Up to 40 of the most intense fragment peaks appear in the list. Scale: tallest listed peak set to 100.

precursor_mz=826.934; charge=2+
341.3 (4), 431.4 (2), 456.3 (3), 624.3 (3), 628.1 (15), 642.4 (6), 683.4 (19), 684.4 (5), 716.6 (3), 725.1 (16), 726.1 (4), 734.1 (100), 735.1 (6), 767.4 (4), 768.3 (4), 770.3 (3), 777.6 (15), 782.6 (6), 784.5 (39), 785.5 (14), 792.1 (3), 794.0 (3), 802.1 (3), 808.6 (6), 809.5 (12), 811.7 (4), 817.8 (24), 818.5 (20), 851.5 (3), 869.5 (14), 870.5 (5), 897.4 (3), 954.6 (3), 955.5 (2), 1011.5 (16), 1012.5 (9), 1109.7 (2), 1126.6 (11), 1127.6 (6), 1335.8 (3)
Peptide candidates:
1) VSPDKDGGLPQQLGNK (confidence 0.99)
Molecular formula: C70H117N21O25
Intensity explained: 74%
Bond coverage: 10 of 15
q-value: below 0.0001
Neutral mass: 1651.853 Da
Assigned peaks: y4+ = 431.4 | y7+ = 784.5 | y8+ = 897.4 | y9+ = 954.6 | y10+ = 1011.5 | y11+ = 1126.6 | y12++ = 628.1 | y14++ = 734.1 | y15++ = 777.6 | b6+ = 642.4 | b9+ = 869.5 | b13+ = 1335.8 | y7-NH3+ = 767.4 | y11-NH3+ = 1109.7 | y14-H2O++ = 725.1 | b6-H2O+ = 624.3 | b9-H2O+ = 851.5 | prec-H2O++ = 817.8 | y7+ M+1 = 785.5 | b9+ M+1 = 870.5 | y10+ M+1 = 1012.5 | y11+ M+1 = 1127.6

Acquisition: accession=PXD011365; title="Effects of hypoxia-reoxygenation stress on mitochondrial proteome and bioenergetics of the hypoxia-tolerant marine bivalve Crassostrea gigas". The material is from Magallana gigas. The sample: material: gill mitochondria; extract: phosphoprotein-enriched mitochondrial proteins. The proteins had been digested by trypsin. Fragment masses are of low resolution, good to about 0.5 m/z.